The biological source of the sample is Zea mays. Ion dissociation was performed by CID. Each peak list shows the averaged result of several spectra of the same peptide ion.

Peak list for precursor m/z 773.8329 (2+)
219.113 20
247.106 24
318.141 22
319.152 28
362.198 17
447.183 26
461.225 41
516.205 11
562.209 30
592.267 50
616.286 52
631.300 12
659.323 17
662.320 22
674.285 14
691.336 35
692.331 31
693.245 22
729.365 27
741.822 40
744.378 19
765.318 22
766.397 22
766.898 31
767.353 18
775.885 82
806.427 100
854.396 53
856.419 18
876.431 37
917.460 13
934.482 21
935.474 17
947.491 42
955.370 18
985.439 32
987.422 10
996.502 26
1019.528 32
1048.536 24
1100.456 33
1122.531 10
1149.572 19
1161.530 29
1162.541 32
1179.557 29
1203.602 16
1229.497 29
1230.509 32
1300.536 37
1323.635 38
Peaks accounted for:
mz,ion
319.152,y3
461.225,y5
592.267,y6
691.336,y7
854.396,y8
985.439,y9
1100.456,y10
1229.497,y11
1300.536,y12
247.106,b2
318.141,b3
447.183,b4
562.209,b5
693.245,b6
955.370,b8
219.113,a2
741.822,p-64^2+
765.318,p-17^2+
692.331,y7 iso1
1230.509,y11 iso1
Best match: M[+15.9949]VAEDMYVMAADGK
Reliability: secure, 99%
Theoretical neutral mass: 1545.6513 Da
Explained intensity: 42%
Protein: Probable bifunctional methylthioribulose-1-phosphate dehydratase/enolase-phosphatase E1 (B4G0F3)
Position in protein: 81-94